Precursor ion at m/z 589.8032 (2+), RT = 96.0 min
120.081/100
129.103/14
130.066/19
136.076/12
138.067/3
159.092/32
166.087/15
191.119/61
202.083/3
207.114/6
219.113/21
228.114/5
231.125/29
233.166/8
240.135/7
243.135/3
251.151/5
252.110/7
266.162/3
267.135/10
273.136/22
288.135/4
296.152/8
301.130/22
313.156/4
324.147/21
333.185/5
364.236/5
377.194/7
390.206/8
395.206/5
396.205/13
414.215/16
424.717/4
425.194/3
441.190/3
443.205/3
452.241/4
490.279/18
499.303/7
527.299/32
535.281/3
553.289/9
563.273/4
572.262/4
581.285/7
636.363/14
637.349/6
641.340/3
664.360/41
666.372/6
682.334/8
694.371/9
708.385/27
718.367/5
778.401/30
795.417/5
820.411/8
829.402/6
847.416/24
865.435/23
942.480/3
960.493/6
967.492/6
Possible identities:
#1 AFIEKHWTF (confidence 0.99)
PTMs: none | Bonds covered: 5 of 8 | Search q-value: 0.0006 | Taxon: Homo sapiens | Measured neutral mass: 1177.592 Da | Residues whose order the peaks leave open: A1-F2, K5-W7
What each peak is: 120.08 = Imm-F, 159.09 = Imm-W, 166.09 = y1, 191.12 = a2, 219.11 = b2, 267.14 = y2, 377.19 = int. EKH-18, 390.21 = int. FIE, 395.21 = int. EKH, 425.19 = int. HWT, 452.24 = int. KHW, 553.29 = int. KHWT, 572.26 = y4-18, 581.29 = precursor-17^2, 708.39 = b6-18, 718.37 = y5, 829.40 = y6-18, 847.42 = y6, 942.48 = y7-18, 960.49 = y7
Likely also present: HYILHNSFF, 2+, precursor 589.29. Ions: 301.13 = b2, 313.16 = y2, 414.22 = b3, 527.30 = b4, 664.36 = b5, 778.40 = b6, 865.44 = b7

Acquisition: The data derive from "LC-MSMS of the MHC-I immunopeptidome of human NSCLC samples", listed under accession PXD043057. Sample from Homo sapiens. The sample: material: lung tumor tissue; clinical group: non-small cell lung carcinoma; extract: MHC class I immunoprecipitation (W6/32), eluted peptides. The workflow contained no protease digestion step. What were the spectra measured on? orbitrap.